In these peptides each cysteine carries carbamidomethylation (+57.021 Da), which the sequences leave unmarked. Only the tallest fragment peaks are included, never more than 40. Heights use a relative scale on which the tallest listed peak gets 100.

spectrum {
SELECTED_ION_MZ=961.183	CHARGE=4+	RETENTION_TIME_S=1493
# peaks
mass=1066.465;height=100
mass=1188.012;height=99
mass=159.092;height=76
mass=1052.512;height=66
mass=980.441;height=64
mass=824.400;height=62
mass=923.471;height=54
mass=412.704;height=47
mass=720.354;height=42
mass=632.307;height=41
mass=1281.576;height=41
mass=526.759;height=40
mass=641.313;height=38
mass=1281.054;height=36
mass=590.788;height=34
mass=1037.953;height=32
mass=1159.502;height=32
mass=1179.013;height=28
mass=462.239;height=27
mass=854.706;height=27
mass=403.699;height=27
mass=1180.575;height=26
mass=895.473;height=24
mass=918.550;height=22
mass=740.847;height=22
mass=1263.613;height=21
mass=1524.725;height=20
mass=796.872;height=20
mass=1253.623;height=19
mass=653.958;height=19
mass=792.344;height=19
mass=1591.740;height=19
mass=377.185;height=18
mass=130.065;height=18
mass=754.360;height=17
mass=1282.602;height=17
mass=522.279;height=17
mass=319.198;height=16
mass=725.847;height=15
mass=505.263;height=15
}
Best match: RHEVGSSAVEQTWGWGDGSSHGSQAERQDSGAGETAK
Match probability: 0.90
Calculated mass: 3840.7072 Da
Matched intensity: 84%
Backbone bonds with an ion: 16 of 36
Protein match: Apolipoprotein B receptor (APOBR, Q0VD83)
Organism: Homo sapiens
Precursor neutral mass: 3840.703 Da
Explained peaks: imm. W = 159.092 | y3 = 319.198 | b7(2+) = 377.185 | b8-H2O(2+) = 403.699 | b8(2+) = 412.704 | b9(2+) = 462.239 | y5 = 505.263 | b4 = 522.279 | b10(2+) = 526.759 | b11(2+) = 590.788 | b12-H2O(2+) = 632.307 | b12(2+) = 641.313 | y20(3+) = 653.958 | y8 = 720.354 | y24(3+) = 792.344 | b8 = 824.400 | a9 = 895.473 | b9 = 923.471 | y20(2+) = 980.441 | y21(2+) = 1037.953 | b10 = 1052.512 | y22(2+) = 1066.465 | y23(2+) = 1159.502 | y24-H2O(2+) = 1179.013 | b11 = 1180.575 | y24(2+) = 1188.012 | b12-H2O = 1263.613 | y25(2+) = 1281.054 | b14 = 1524.725 | y16 = 1591.740

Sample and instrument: This sample is of Homo sapiens origin. Sample details: clinical group: histologically normal; time: adult; material: natural killer cells; extract: basic reversed-phase peptide fractionation; method: basic reversed-phase fractionation, LTQ Orbitrap Elite; fraction: 27. The protease here was trypsin. Precursor fragmentation: HCD.